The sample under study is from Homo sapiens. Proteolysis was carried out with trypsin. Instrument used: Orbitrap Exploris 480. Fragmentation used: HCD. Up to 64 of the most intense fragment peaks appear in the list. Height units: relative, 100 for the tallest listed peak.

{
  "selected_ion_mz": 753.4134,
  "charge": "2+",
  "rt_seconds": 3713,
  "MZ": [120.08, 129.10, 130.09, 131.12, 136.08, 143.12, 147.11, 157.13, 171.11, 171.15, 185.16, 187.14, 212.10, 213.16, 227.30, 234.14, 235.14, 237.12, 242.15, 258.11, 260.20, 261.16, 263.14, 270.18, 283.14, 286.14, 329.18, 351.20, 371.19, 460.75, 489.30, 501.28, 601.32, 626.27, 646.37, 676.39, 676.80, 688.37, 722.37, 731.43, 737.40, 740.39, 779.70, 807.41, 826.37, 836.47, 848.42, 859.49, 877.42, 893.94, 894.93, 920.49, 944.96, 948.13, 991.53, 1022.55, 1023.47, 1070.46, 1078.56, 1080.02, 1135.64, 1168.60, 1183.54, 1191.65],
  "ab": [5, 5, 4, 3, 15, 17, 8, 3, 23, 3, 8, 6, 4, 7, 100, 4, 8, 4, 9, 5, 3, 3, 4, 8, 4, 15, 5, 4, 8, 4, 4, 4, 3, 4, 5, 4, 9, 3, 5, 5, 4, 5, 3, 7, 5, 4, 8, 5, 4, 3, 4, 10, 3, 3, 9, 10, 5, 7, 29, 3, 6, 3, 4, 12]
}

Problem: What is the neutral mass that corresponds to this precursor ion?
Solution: By the relation M = (m/z − 1.00728) × 2, M is 1504.812 Da.

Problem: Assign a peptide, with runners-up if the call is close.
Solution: LQEIYQELTQLK (firm, 99%)

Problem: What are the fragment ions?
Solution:
- 136.08: Y immonium
- 1022.55: y8
- 242.15: b2
- 147.11: y1
- 371.19: b3
- 1135.64: y9
- 859.49: y7
- 731.43: y6
- 129.10: y1-H2O
- 489.30: y4
- 130.09: y1-NH3
- 260.20: y2
- 688.37: y11-NH3 2+
Probable co-eluting peptide: VADALTNAVAHVDDM[+15.9949]PNALSALSDLHAHK [z=4] - b2 171.11, b3 286.14, y7 807.41, y8 920.49, y9 991.53, y10 1078.56, y11 1191.65